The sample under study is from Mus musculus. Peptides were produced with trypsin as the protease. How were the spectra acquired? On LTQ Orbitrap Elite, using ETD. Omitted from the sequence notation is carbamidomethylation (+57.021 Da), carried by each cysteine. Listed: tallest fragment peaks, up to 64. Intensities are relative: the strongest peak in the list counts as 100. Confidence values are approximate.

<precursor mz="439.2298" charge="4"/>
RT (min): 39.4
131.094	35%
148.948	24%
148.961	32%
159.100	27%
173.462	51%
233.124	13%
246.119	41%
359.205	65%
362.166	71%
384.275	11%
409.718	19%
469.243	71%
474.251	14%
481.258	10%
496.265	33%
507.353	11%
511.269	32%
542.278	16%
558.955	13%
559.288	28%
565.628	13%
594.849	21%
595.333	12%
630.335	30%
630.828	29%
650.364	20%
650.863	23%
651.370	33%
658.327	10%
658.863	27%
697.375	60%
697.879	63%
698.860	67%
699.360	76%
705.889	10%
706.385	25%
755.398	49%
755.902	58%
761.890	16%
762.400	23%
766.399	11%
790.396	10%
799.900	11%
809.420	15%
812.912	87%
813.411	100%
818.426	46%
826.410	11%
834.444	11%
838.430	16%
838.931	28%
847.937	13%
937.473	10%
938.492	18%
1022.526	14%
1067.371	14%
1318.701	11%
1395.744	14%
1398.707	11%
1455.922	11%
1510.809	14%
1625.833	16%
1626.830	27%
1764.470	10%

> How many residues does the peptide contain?
Residues: 15.

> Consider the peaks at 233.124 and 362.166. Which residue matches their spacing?
The residue mass of glutamate (E) is 129.043, which matches the gap of 129.042.

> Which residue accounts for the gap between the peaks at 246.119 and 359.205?
The separation is 113.086, consistent with leucine or isoleucine (L/I) at residue mass 113.084.

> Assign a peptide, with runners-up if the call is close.
- SQERPPPQQPPHLDK (99%)

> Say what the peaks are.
{"706.385": "y(6)", "834.444": "y(7)", "131.094": "z(1)", "246.119": "z(2)", "359.205": "z(3)", "496.265": "z(4)", "818.426": "z(7)", "409.718": "z(7)^2+", "697.375": "z(12)^2+", "761.890": "z(13)^2+", "233.124": "c(2)", "362.166": "c(3)", "809.420": "c(7)", "937.473": "c(8)", "469.243": "c(8)^2+", "630.335": "c(11)^2+", "698.860": "c(12)^2+", "755.398": "c(13)^2+", "812.912": "c(14)^2+", "542.278": "c(14)^3+", "697.879": "z(12)^2+ isotope", "699.360": "c(12)^2+ isotope", "755.902": "c(13)^2+ isotope", "813.411": "c(14)^2+ isotope"}